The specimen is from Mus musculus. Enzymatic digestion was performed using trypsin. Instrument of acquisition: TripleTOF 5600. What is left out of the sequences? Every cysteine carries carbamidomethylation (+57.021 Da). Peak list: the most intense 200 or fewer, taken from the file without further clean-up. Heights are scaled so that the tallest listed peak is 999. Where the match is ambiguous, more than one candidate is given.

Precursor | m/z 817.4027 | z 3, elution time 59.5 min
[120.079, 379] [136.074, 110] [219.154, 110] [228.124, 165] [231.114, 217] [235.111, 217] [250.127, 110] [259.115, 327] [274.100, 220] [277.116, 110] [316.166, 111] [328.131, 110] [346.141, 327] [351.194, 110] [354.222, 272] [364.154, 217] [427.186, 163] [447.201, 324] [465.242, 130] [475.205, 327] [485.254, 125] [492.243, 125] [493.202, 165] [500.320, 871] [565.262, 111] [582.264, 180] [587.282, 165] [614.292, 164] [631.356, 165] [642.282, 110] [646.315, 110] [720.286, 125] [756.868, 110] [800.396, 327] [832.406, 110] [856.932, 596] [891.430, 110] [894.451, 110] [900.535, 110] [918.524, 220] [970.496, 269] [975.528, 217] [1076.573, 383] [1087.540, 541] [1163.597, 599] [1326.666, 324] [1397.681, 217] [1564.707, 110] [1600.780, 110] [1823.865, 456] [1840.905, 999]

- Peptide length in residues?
  It has 22 residues.

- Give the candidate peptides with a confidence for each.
  EFSFVQLSDAYSTGSSLMPQKK
Certainty: 99%

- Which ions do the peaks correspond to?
  120.079 -> immonium F, 136.074 -> immonium Y, 274.100 -> internal SDA, 277.116 -> b2, 346.141 -> b3-H2O, 364.154 -> b3, 485.254 -> internal MPQK, 493.202 -> b4-H2O, 500.320 -> y4, 631.356 -> y5, 756.868 -> y14^2+, 800.396 -> y15^2+, 856.932 -> y16^2+, 918.524 -> y8, 970.496 -> y18^2+, 975.528 -> y9, 1076.573 -> y10, 1087.540 -> y20^2+, 1163.597 -> y11, 1326.666 -> y12, 1397.681 -> y13, 1823.865 -> y17-NH3, 1840.905 -> y17